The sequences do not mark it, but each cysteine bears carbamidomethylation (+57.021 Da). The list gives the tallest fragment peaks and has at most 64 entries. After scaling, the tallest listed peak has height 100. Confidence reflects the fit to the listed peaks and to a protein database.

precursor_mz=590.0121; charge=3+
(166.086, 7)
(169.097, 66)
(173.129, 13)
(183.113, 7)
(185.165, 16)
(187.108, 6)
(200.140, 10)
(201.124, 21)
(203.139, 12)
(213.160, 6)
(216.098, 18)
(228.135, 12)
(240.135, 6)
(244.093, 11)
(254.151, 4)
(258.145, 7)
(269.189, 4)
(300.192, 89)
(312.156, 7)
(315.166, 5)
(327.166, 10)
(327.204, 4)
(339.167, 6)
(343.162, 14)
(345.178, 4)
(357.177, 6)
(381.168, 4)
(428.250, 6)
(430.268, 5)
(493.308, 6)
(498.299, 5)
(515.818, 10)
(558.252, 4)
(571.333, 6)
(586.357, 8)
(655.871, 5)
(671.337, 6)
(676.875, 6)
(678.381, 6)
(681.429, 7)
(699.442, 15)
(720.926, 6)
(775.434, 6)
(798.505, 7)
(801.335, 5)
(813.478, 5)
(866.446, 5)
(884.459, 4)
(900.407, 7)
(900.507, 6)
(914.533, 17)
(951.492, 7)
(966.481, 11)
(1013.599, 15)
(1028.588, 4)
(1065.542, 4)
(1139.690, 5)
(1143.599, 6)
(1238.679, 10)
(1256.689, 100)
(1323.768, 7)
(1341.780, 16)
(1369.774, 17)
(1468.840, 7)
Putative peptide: LSEKKISQVQDIVPAL
Confidence: 0.99
Calculated mass: 1767.0142 Da
Cleavages seen: 10 of 15
Precursor neutral mass: 1767.014 Da
Peak annotations: 169.10 = internal-PA | 173.13 = a2 | 183.11 = b2-H2O | 185.17 = internal-IV-CO | 200.14 = internal-QV-CO | 201.12 = b2 | 203.14 = y2 | 213.16 = internal-IV | 216.10 = internal-SQ | 228.14 = internal-QV | 240.14 = internal-EK-H2O | 244.09 = internal-QD | 258.15 = internal-EK | 300.19 = y3 | 312.16 = b3-H2O | 315.17 = internal-SQV | 327.17 = internal-SEK-H2O | 343.16 = internal-VQD | 345.18 = internal-SEK | 357.18 = internal-QDI | 428.25 = internal-ISQV | 498.30 = b9-H2O++ | 571.33 = b10++ | 586.36 = b5 | 676.88 = b12-NH3++ | 681.43 = b6-H2O | 699.44 = b6 | 914.53 = b8 | 1013.60 = b9 | 1238.68 = b11-H2O | 1256.69 = b11 | 1341.78 = a12 | 1369.77 = b12 | 1468.84 = b13

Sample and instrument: The biological material was derived from Caenorhabditis elegans. Sample conditions: strain: syp-4::ha(ie29); gfp::cosa-1(meIs8); genotype: HA-tagged SYP-4, GFP-tagged COSA-1; material: meiotic nuclei from germline; time: young adult (48 hours after L1); medium: peptone-enriched nematode growth medium with E. coli OP50; treatment: bait: anti-HA antibody (SYP-4::HA); extract: anti-HA immunoprecipitation, in-gel digestion. The digesting enzyme was chymotrypsin.